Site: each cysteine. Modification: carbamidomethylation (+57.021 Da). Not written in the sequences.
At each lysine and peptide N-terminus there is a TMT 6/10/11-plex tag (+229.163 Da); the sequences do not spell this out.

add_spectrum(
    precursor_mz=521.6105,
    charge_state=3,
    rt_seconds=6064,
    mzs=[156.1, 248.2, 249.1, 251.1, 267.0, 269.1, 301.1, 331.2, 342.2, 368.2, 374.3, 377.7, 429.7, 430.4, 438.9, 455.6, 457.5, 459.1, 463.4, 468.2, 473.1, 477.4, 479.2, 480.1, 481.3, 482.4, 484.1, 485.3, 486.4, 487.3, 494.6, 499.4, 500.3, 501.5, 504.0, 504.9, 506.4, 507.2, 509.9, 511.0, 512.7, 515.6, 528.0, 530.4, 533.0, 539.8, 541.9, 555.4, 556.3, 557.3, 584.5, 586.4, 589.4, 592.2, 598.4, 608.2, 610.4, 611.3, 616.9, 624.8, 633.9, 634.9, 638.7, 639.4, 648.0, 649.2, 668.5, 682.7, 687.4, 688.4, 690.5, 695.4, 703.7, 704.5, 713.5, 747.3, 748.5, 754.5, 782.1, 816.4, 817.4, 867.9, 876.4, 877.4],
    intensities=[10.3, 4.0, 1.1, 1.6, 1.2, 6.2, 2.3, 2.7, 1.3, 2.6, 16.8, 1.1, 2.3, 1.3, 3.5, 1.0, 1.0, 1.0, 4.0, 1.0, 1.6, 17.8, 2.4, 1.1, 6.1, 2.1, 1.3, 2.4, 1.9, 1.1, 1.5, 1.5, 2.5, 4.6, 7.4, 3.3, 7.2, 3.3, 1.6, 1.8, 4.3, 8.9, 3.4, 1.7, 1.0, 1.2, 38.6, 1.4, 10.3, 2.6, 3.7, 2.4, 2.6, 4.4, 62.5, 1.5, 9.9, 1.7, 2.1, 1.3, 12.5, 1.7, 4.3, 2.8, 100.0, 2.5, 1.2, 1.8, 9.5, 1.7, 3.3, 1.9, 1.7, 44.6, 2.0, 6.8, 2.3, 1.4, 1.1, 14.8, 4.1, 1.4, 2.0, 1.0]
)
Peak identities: 156.1 -> y1 | 269.1 -> y2 | 331.2 -> b1 | 368.2 -> y3 | 374.3 -> y6^2 | 438.9 -> y7^2 | 477.4 -> b7^2 | 481.3 -> y4 | 482.4 -> y4 isotope | 485.3 -> b3 | 515.6 -> p-H2O^3 | 541.9 -> b8^2 | 556.3 -> b4 | 557.3 -> b4 isotope | 598.4 -> b9^2 | 610.4 -> y5 | 611.3 -> y5 isotope | 616.9 -> y11^2 | 648.0 -> b10^2 | 687.4 -> b5 | 688.4 -> b5 isotope | 704.5 -> b11^2 | 747.3 -> y6 | 748.5 -> y6 isotope | 816.4 -> b6 | 817.4 -> b6 isotope
Candidates, best first: {"TPGAMEHELVLH": "very strong, 99%"}
PTMs: only the fixed ones
Elemental formula: C66[13C]4H112N17[15N]O20S
Error: -1.8 ppm
Explained intensity: 74%
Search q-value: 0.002
Observed mass: 1561.810 Da
Cleavage: one end was not made by the enzyme

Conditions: Material from Mus musculus was analysed. Protein cleavage by trypsin. The instrument in this experiment was Orbitrap Fusion Lumos; ions were fragmented by CID. Fragment m/z values are accurate only to about 0.5.